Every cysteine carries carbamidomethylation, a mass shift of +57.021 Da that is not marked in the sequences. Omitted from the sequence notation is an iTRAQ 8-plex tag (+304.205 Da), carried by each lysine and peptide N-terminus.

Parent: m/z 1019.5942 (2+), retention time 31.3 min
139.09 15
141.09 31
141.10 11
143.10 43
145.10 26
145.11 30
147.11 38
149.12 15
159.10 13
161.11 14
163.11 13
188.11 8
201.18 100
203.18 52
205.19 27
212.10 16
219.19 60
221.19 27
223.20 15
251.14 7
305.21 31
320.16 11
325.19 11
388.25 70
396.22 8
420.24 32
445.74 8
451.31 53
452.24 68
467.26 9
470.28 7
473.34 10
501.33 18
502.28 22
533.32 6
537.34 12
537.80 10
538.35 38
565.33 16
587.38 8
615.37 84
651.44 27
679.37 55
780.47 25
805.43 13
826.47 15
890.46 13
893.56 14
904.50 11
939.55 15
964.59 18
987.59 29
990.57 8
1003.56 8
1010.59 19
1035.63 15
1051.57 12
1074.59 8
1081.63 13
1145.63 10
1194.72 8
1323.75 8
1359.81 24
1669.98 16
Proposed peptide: M[+15.9949]LNPNLAAIELSK
Chance of being right: 99%
Not ruled out: none
From protein: Molybdopterin biosynthesis protein (moeB, B0JLR4)
Location: 1-13
Measured neutral mass: 2037.174 Da
Order not shown by the fragments: P4-N5
Peaks accounted for: b(3)-CH4SO = 615.37 | b(1) = 452.24 | b(3) = 679.37 | y(1) = 451.31 | y(2) = 538.35 | prec-CH4SO++ = 987.59 | y(3) = 651.44 | y(4) = 780.47 | y(10) = 1359.81 | prec-H2O++ = 1010.59 | b(2)-CH4SO = 501.33 | y(6) = 964.59 | b(2) = 565.33 | y(7) = 1035.63 | b(6)-CH4SO = 939.55 | b(5)-CH4SO = 826.47 | y(5) = 893.56 | b(8)-CH4SO = 1081.63 | b(5) = 890.46 | a(2) = 537.34 | int(LNP) = 325.19 | b(8) = 1145.63 | int(PNLAA) = 467.26 | b(10)-CH4SO = 1323.75 | b(7) = 1074.59 | b(6) = 1003.56 | b(9)-CH4SO = 1194.72 | int(PNLA) = 396.22

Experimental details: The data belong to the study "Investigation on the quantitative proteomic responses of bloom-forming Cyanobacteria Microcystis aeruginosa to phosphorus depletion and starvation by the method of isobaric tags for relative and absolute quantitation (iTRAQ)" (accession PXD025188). Derived from Microcystis aeruginosa. The sample: strain: FACHB-905; material: cells; medium: BG-11 with varied phosphorus; time: 7 days; mixed conditions: phosphorus 5.4 mg/L (2 replicates), 0.054 mg/L (3 replicates), 0 mg/L (3 replicates); fraction: SCX fraction 5. The digest was prepared with trypsin. Fragmentation was carried out by HCD, with Q Exactive HF as the instrument.